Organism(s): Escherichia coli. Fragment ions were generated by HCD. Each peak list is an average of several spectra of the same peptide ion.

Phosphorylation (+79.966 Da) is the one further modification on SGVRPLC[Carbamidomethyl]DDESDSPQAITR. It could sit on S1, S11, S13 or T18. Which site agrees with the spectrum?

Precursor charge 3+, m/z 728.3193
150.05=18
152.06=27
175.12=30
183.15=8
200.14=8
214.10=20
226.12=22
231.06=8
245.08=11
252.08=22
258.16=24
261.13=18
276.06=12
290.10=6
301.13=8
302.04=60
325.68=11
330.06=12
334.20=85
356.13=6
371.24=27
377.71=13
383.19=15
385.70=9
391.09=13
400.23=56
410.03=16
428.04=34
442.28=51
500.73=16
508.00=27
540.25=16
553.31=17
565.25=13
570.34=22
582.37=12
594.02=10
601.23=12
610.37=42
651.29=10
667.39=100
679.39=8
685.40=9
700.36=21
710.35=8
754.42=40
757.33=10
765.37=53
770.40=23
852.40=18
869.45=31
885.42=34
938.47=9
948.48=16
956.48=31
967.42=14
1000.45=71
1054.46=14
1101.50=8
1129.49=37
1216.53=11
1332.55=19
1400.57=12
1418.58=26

Placement on T18 fits y4 at 540.25, y6 at 765.37 and b13 at 1418.58; placement on S13 does not. Placement on T18 fits y6 at 765.37, y7 at 852.40 and b13 at 1418.58; placement on S11 does not. The ions b4 at 400.23, y6 at 765.37 and b9 at 1000.45 fit T18 and not S1. T18 is the modified position, so the peptide reads SGVRPLC[Carbamidomethyl]DDESDSPQAIT[Phospho]R.

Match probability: 99%
Ions assigned: 175.12 (y1); 356.13 (y2); 540.25 (y4); 765.37 (y6); 383.19 (y6++); 852.40 (y7); 967.42 (y8); 1054.46 (y9); 400.23 (b4); 610.37 (b6); 770.40 (b7); 385.70 (b7++); 885.42 (b8); 1000.45 (b9); 500.73 (b9++); 1129.49 (b10); 565.25 (b10++); 1216.53 (b11); 1418.58 (b13); 258.16 (y2-H3PO4); 371.24 (y3-H3PO4); 442.28 (y4-H3PO4); 570.34 (y5-H3PO4); 651.29 (y5-NH3); 667.39 (y6-H3PO4); 334.20 (y6-H3PO4++); 754.42 (y7-H3PO4); 377.71 (y7-H3PO4++); 869.45 (y8-H3PO4); 956.48 (y9-H3PO4); 226.12 (b3-H2O); 1400.57 (b13-H2O); 582.37 (a6); 1101.50 (a10); 231.06 (int(DD)); 245.08 (int(DE)); 276.06 (int(C[Carbamidomethyl]D)); 290.10 (int(SDS)); 391.09 (int(C[Carbamidomethyl]DD)); 601.23 (int(PLC[Carbamidomethyl]DD))